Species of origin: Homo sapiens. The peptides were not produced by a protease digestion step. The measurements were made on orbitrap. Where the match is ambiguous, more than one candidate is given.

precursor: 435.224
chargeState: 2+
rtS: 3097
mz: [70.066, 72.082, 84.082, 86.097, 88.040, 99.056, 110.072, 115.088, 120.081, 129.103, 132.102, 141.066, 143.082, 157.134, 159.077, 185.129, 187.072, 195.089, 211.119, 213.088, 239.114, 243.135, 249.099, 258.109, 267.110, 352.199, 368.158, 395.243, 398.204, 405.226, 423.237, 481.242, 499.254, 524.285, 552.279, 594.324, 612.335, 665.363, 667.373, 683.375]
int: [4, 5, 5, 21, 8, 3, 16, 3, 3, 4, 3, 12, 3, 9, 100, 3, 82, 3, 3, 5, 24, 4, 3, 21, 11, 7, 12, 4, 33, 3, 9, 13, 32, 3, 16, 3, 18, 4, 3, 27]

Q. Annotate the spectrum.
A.
* 132.102 = y1+
* 398.204 = y3+
* 499.254 = y4+
* 612.335 = y5+
* 683.375 = y6+
* 187.072 = b2+
* 258.109 = b3+
* 243.135 = y2-H2O+
* 481.242 = y4-H2O+
* 594.324 = y5-H2O+
* 665.363 = y6-H2O+
* 88.040 = a1+
* 159.077 = a2+
* 115.088 = internal-AA-CO
* 143.082 = internal-AA
* 157.134 = internal-AL-CO
* 185.129 = internal-AL
* 211.119 = internal-TH-CO
* 239.114 = internal-TH
* 249.099 = internal-HE-H2O
* 267.110 = internal-HE
* 352.199 = internal-LTH
* 368.158 = internal-THE
* 423.237 = internal-ALTH
* 86.097 = immonium L/I
* 110.072 = immonium H

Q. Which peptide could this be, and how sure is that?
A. DAALTHEL
Probability correct: 99%

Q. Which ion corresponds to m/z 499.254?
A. m/z 499.254 is y4+: the last 4 residues (THEL), charge 1+.